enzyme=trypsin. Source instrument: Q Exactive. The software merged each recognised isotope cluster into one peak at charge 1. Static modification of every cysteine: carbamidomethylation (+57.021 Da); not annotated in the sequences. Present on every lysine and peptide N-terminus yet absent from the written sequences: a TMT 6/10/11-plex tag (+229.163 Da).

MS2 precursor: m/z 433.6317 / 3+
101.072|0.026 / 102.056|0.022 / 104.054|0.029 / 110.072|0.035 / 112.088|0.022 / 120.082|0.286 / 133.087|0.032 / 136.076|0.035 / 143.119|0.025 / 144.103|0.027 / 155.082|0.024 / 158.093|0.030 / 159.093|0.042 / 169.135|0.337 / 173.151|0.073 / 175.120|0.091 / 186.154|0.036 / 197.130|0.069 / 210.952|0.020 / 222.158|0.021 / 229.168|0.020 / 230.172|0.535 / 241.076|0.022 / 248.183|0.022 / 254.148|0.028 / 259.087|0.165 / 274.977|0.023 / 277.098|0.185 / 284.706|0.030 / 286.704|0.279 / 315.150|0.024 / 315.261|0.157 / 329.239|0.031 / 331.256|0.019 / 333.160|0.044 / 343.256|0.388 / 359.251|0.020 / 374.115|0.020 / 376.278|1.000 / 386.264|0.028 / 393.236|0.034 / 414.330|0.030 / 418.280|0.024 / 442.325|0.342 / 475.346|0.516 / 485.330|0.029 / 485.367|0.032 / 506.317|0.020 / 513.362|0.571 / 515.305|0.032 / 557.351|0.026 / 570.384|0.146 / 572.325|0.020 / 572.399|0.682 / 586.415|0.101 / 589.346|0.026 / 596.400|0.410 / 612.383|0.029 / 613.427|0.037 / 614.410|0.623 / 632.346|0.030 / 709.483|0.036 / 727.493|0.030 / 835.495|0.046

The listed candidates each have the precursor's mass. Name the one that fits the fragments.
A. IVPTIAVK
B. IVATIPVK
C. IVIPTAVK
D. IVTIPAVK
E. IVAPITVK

Option B. Matches among the b and y ions: 4 for A, 9 for B, 4 for C, 4 for D and 5 for E.

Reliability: 99%
Annotated peaks:
376.28: y1
475.35: y2
572.40: y3
286.70: y3++
343.26: b1
442.33: b2
513.36: b3
614.41: b4
727.49: b5
359.25: y1-NH3
596.40: b4-H2O
709.48: b5-H2O
315.26: a1
414.33: a2
485.37: a3
586.42: a4
169.14: int PV-CO
197.13: int PV
230.17: tag ion